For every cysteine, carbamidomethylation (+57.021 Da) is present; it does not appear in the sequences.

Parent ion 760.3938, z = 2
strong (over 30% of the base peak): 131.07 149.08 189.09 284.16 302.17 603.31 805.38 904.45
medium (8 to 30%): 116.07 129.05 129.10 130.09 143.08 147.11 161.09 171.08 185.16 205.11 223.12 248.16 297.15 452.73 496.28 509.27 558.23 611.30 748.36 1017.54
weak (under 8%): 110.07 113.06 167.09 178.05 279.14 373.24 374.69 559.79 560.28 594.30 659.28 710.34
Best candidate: WKSTLVGHDTFTK
Confidence: very high
Alternative assignments: -
Formula: C70H106N18O20 | Explained intensity: 73% | Protein: Streptavidin (P22629) | Protein positions: 144-156 | Protein's organism: Streptomyces avidinii | Measured neutral mass: 1518.773 Da | Order not fixed by the main ion series: W1-K2, T10-F11
Explained peaks: 147.11 = y1, 248.16 = y2, 496.28 = y4, 611.30 = y5, 748.36 = y6, 374.69 = y6++, 805.38 = y7, 904.45 = y8, 452.73 = y8++, 1017.54 = y9, 509.27 = y9++, 559.79 = y10++, 603.31 = y11++, 129.10 = y1-H2O, 130.09 = y1-NH3, 161.09 = internal-ST-CO, 171.08 = internal-ST-H2O, 189.09 = internal-ST, 284.16 = internal-STL-H2O, 302.17 = internal-STL, 110.07 = H immonium

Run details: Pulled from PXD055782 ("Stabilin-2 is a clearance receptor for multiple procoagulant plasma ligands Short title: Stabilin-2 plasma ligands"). The sample was taken from Homo sapiens. Conditions of this sample: material: cultured cells incubated with human plasma; treatment: human plasma and biotin (TurboID proximity labeling); extract: streptavidin pull-down of biotinylated proteins. The protease used was trypsin. Run on Q Exactive, fragmented with HCD.